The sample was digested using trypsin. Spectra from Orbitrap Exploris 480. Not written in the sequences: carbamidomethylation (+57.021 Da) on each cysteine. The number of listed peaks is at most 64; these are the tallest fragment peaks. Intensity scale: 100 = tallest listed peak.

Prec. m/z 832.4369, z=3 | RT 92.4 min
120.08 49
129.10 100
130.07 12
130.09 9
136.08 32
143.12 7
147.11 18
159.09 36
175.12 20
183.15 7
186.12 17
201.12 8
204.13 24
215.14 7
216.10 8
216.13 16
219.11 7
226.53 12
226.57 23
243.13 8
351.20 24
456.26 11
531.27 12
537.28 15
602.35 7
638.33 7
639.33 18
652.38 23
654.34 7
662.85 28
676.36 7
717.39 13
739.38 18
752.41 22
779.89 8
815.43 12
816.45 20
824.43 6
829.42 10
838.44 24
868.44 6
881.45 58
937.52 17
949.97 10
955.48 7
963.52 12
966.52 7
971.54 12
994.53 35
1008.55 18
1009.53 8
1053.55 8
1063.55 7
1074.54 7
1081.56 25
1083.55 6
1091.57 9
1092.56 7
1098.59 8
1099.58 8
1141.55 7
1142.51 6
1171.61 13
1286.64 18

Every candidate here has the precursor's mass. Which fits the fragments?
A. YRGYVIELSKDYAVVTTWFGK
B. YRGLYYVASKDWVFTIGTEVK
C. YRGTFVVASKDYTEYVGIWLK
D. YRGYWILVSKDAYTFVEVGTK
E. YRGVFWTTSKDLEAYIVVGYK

Option A.

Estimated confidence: high, 99%
Assignments: 129.10: y(1)-18, 881.45: b(7), 120.08: Imm-F, 159.09: Imm-W, 994.53: b(8), 136.08: Imm-Y, 662.85: b(11)^2, 1081.56: b(9), 204.13: y(2), 351.20: y(3), 838.44: y(7), 752.41: b(6), 739.38: y(6), 147.11: y(1), 1008.55: y(9), 639.33: b(5), 1286.64: y(11), 937.52: y(8), 186.12: y(2)-18, 216.13: internal-SK, 537.28: y(4), 1171.61: y(10), 829.42: b(14)^2, 130.09: y(1)-17, 779.89: b(13)^2, 201.12: internal-LS, 243.13: internal-IE, 638.33: y(5), 1063.55: b(9)-18, 654.34: b(11)-17^2, 215.14: internal-IE-28